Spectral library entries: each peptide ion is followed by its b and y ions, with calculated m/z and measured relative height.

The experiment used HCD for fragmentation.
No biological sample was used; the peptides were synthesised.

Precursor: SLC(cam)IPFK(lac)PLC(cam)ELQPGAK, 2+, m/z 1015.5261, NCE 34
m/z:147.1128 | y:91 | ion:y1
m/z:201.1234 | y:277 | ion:b2
m/z:218.1499 | y:132 | ion:y2
m/z:275.1714 | y:53 | ion:y3
m/z:372.2242 | y:999 | ion:y4
m/z:500.2827 | y:135 | ion:y5
m/z:571.2908 | y:58 | ion:b5
m/z:613.3668 | y:110 | ion:y6

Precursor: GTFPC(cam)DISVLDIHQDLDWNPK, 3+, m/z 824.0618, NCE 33
m/z:147.1128 | y:394 | ion:y1
m/z:159.0764 | y:71 | ion:b2
m/z:244.1656 | y:999 | ion:y2
m/z:330.1610 | y:107 | ion:y5^2
m/z:358.2085 | y:142 | ion:y3
m/z:544.2878 | y:432 | ion:y4
m/z:576.7753 | y:253 | ion:y9^2
m/z:633.3173 | y:140 | ion:y10^2
m/z:659.3148 | y:138 | ion:y5
m/z:690.8307 | y:84 | ion:y11^2
m/z:747.3728 | y:205 | ion:y12^2
m/z:772.3988 | y:101 | ion:y6
m/z:840.4230 | y:213 | ion:y14^2
m/z:887.4258 | y:257 | ion:y7
m/z:896.9650 | y:186 | ion:y15^2
m/z:954.4785 | y:124 | ion:y16^2
m/z:1015.4843 | y:472 | ion:y8
m/z:1034.4939 | y:226 | ion:y17^2
m/z:1083.0203 | y:226 | ion:y18^2
m/z:1152.5432 | y:509 | ion:y9
m/z:1265.6273 | y:158 | ion:y10
m/z:1380.6543 | y:264 | ion:y11
m/z:1493.7383 | y:203 | ion:y12
m/z:1679.8387 | y:97 | ion:y14

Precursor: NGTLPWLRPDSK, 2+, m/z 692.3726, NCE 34
m/z:147.1128 | y:30 | ion:y1
m/z:234.1448 | y:144 | ion:y2
m/z:349.1718 | y:3 | ion:y3
m/z:386.2034 | y:10 | ion:b4
m/z:446.2245 | y:35 | ion:y4
m/z:451.2481 | y:6 | ion:y7^2
m/z:499.7745 | y:196 | ion:y8^2
m/z:556.3166 | y:35 | ion:y9^2
m/z:602.3256 | y:65 | ion:y5
m/z:606.8404 | y:4 | ion:y10^2
m/z:635.3511 | y:19 | ion:y11^2
m/z:715.4097 | y:79 | ion:y6
m/z:901.4890 | y:115 | ion:y7
m/z:998.5418 | y:999 | ion:y8
m/z:1111.6259 | y:36 | ion:y9
m/z:1212.6736 | y:5 | ion:y10